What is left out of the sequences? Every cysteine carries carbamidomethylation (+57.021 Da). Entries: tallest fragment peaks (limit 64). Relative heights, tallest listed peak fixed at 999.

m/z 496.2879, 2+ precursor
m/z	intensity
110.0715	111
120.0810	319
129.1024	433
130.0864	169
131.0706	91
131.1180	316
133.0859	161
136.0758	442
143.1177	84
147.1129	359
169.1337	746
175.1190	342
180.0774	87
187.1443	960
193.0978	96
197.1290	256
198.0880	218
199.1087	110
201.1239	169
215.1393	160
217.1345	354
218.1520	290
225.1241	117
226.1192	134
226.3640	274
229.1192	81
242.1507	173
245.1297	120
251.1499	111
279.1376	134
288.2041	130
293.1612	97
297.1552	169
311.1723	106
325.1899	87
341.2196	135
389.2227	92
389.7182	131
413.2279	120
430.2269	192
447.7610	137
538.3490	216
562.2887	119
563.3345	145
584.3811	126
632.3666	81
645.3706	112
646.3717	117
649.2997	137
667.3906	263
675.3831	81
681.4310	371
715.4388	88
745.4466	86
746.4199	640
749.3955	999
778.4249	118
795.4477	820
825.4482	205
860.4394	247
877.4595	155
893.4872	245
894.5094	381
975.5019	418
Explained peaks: 110.0715: imm(H); 169.1337: a2; 175.1190: y1; 197.1290: b2; 288.2041: y2; 325.1899: b3; 389.2227: y6-H2O 2+; 389.7182: y6-NH3 2+; 447.7610: y7 2+; 538.3490: y4; 667.3906: y5; 778.4249: y6-NH3; 795.4477: y6; 894.5094: y7
Possible peptides:
1) PVQEHLLR - confident, 99%
PTMs: none
Chemical formula: C44H74N14O12
Monoisotopic mass: 990.5611 Da
Precursor error: +0.2 ppm
Explained intensity: 26%
Backbone bonds with an ion: 6 of 7
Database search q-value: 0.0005
Source protein: Cytospin-A (SPECC1L, Q69YQ0)
Organism: Homo sapiens
Measured neutral mass: 990.561 Da
Peptide ends: one end was not made by the enzyme
Order not fixed by the main ion series: H5-L6

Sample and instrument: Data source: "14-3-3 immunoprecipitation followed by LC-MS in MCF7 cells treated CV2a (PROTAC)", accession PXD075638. The material is from Homo sapiens. The study tests whether a molecular glue-based PROTAC (CV2a), linking a 14-3-3/ERα stabilizer to a VHL ligand, stabilizes the 14-3-3/ERα complex in cells. MCF7 cells were treated with vehicle (DMSO) or 10 µM CV2a for 6 or 24 h, and endogenous 14-3-3 was immunoprecipitated and its interactors were profiled by label-free LC-MS/MS. Conditions of this sample: strain: MCF7; material: cells; extract: pan-14-3-3 immunoprecipitation. Proteins were proteolysed with trypsin. Acquisition: HCD on Orbitrap Exploris 480.